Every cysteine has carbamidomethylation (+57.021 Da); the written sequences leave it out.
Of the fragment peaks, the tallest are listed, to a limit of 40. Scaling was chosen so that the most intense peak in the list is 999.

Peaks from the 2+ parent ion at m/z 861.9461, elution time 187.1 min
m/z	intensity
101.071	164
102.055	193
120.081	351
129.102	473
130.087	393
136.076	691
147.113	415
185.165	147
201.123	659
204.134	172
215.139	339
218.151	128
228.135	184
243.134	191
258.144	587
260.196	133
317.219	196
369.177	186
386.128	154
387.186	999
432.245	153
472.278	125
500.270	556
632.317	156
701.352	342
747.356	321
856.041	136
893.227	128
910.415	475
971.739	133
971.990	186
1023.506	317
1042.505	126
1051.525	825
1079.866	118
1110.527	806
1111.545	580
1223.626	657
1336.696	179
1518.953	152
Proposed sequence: SGIEILSLYDAEN[Deamidated]LGK, very high
PTMs: deamidation on N13; Theoretical neutral mass: 1721.8723 Da; Error: +3.1 ppm; Intensity explained: 70%; From protein: Long-chain-fatty-acid--CoA ligase 5 (ACSL5, Q9ULC5); Position in protein: 226-241; Organism: Homo sapiens; Precursor neutral mass: 1721.878 Da; Order taken from the database: S1-I3, A11-E12
Matched peaks: {"147.113": "y1", "204.134": "y2", "317.219": "y3", "432.245": "y4", "632.317": "y6", "747.356": "y7", "910.415": "y8", "1023.506": "y9", "1110.527": "y10", "1223.626": "y11", "1336.696": "y12", "258.144": "b3", "387.186": "b4", "500.270": "b5", "129.102": "y1-H2O", "130.087": "y1-NH3", "369.177": "b4-H2O", "472.278": "a5", "201.123": "int(LS)", "215.139": "int(IE-CO)", "243.134": "int(IE)", "102.055": "imm(E)", "136.076": "imm(Y)"}

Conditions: The sample was taken from Homo sapiens. Cleaved with trypsin. Fragmentation was carried out by HCD.